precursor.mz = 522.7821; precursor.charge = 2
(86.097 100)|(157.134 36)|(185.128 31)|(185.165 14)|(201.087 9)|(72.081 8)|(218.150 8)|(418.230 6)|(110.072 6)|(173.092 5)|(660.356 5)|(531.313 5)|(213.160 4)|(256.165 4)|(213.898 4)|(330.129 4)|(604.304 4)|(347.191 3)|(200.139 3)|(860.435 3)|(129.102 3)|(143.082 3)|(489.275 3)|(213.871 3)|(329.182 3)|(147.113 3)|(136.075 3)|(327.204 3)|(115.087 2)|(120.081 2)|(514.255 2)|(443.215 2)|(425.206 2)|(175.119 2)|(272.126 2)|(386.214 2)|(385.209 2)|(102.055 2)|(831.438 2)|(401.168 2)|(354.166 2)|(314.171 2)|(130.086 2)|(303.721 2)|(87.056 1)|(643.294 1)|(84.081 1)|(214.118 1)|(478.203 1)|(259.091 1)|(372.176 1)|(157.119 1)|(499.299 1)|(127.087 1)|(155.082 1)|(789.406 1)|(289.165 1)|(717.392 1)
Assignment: LAAEELAEAK
Conf.: 99%
Not ruled out: nothing close
PTMs: none; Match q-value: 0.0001; Stretches of unproven order: L1-A2
Interpreted peaks:
mz,ion
84.081,immonium K-NH3
86.097,immonium L/I
102.055,immonium E
115.087,int AA-CO
129.102,y1-H2O
130.086,y1-NH3
143.082,int AA
147.113,y1
157.134,a2
173.092,int AE-CO
185.128,b2
200.139,y2-H2O
201.087,int AE
218.150,y2
256.165,b3
259.091,int EE
272.126,int AAE
314.171,int ELA
329.182,y3-H2O
330.129,int AEE
347.191,y3
354.166,int EEL-H2O
372.176,int EEL
385.209,b4
401.168,int AAEE
418.230,y4
443.215,int AEEL
514.255,b5
531.313,y5
660.356,y6
789.406,y7
860.435,y8

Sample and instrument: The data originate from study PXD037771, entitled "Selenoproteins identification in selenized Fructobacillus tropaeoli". The sample was sourced from Fructobacillus tropaeoli. Proteins were digested with trypsin. Setup: Q Exactive HF, HCD.